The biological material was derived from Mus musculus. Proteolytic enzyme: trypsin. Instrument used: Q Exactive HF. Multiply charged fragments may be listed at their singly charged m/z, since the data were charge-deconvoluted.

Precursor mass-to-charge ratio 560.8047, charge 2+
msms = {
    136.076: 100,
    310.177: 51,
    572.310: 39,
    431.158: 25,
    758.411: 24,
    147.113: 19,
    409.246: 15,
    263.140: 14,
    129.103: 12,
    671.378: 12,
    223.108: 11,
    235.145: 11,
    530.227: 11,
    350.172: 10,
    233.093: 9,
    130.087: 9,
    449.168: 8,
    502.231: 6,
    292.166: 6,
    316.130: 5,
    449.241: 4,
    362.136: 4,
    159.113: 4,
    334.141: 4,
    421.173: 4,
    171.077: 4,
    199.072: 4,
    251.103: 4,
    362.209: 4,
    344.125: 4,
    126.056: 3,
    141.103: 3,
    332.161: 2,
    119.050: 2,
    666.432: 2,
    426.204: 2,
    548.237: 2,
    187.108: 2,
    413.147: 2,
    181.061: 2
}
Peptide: TSTNIC(pam)ALVK (0.35); alternatively something else (0.65)
Observed mass: 1119.595 Da
Fragment ions: 147.113 -> y1, 129.103 -> y1-H2O, 130.087 -> y1-NH3, 171.077 -> b2-H2O